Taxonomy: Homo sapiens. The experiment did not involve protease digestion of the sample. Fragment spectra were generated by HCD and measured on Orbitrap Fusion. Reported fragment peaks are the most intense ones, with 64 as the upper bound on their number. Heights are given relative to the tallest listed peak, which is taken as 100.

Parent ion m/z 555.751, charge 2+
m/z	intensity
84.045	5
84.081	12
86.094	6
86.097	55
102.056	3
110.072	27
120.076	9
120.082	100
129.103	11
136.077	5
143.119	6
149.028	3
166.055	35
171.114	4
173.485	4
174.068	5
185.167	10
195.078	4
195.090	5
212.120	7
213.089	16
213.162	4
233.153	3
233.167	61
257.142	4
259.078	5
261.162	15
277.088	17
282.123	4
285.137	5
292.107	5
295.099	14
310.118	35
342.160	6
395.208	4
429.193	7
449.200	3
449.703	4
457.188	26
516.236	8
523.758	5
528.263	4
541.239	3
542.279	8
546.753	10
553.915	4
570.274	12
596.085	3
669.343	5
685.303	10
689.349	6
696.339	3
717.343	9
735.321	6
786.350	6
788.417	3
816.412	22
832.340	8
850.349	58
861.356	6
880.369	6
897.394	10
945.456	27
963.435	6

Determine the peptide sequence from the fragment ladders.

Charge 2+ and m/z 555.751 put the neutral mass of the precursor at 1109.487 Da.

y ions read from the C-terminal end; the starting point is water plus a proton (19.018):
y1 166.055: +147.037 = M(+15.99)
y2 295.099: +129.044 = E
y4 541.239: +246.140 = a gap (could be F + V, in either order)
y6 735.321: +194.082 = a gap (could be G + H, in either order)
y7 850.349: +115.028 = D
y8 963.435: +113.086 = L/I
Subtract the last y ion from the whole peptide (MH+): 147.06 = F

b series, reading in from the N-terminus, initial value a proton (1.007):
b2 261.162: +260.155 = a gap (could be F + L/I, in either order)
b? 570.274: +309.112 = a gap, not read here
b? 717.343: +147.069 = F
b? 816.412: +99.069 = V
b? 945.456: +129.044 = E
Whole peptide (MH+, less water) minus the last b ion: 147.03 = M(+15.99)

Together the steps give FLD{194.082}FVEM[+15.9949], with each open stretch written as its mass. Leu and Ile weigh the same, so both are written L.

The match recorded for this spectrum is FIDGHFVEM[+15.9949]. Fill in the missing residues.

Gap 194.082 -> GH (194.080)
The whole peptide comes to 1109.485 Da, against 1109.487 measured.

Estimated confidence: firm, 99%
Peak identities: 166.055 y(1); 295.099 y(2); 541.239 y(4); 735.321 y(6); 850.349 y(7); 963.435 y(8); 261.162 b(2); 570.274 b(5); 717.343 b(6); 816.412 b(7); 945.456 b(8); 277.088 y(2)-H2O; 786.350 y(7)-CH4SO; 832.340 y(7)-H2O; 233.167 a(2); 542.279 a(5); 689.349 a(6); 788.417 a(7); 523.758 parent-CH4SO++; 546.753 parent-H2O++; 195.090 int(GH); 257.142 int(HF-CO); 285.137 int(HF); 310.118 int(DGH); 342.160 int(GHF); 457.188 int(DGHF); 84.045 immonium E-H2O; 86.097 immonium L/I; 102.056 immonium E; 110.072 immonium H; 120.082 immonium F